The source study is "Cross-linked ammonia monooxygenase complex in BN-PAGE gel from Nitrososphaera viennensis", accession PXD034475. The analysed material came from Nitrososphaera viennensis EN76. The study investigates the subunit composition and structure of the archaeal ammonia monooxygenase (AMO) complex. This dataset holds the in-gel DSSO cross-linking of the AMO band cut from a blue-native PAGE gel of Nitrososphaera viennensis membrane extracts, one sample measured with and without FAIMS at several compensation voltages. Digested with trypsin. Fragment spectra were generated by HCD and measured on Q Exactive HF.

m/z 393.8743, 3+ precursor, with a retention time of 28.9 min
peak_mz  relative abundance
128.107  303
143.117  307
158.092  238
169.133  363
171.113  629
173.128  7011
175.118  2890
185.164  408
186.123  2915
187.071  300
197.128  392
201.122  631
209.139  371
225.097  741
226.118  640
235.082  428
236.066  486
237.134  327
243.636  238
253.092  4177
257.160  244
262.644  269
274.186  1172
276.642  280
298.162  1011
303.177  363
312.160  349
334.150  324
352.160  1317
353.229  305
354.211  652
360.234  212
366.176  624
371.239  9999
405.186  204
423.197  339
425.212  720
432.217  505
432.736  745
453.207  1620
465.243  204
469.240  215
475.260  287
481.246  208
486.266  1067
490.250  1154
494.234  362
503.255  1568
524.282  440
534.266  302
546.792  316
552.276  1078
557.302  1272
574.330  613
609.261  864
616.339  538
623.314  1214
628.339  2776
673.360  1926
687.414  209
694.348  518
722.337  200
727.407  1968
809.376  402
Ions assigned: 175.118: y1, 274.186: y2, 371.239: y3, 186.123: y3 2+, 486.266: y4, 243.636: y4 2+, 557.302: y5, 628.339: y6, 727.407: y7, 432.736: y8 2+, 490.250: y9 2+, 546.792: y10 2+, 201.122: b2, 453.207: b4, 552.276: b5, 276.642: b5 2+, 623.314: b6, 312.160: b6 2+, 694.348: b7, 809.376: b8, 503.255: b10 2+, 158.092: y1-NH3, 257.160: y2-NH3, 353.229: y3-H2O, 354.211: y3-NH3, 469.240: y4-NH3, 481.246: y9-H2O 2+, 534.266: b5-H2O, 173.128: a2, 425.212: a4, 524.282: a5, 143.117: int. VA-CO, 169.133: int. PV-CO, 171.113: int. VA, 187.071: int. AD, 197.128: int. PV, 209.139: int. HV-CO, 225.097: int. DH-CO, 237.134: int. HV, 253.092: int. DH, 352.160: int. DHV, 366.176: int. LDH, 423.197: int. DHVA, 465.243: int. LDHV
Match: SLDHVAADPVR, 99%
Modifications: none
Chemical formula: C50H82N16O17
Precursor error: -2.8 ppm
Share of listed intensity explained: 84%
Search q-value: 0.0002
Protein: Protein translocase subunit SecY (secY, A0A060HJD1)
Measured neutral mass: 1178.601 Da
Order taken from the database: none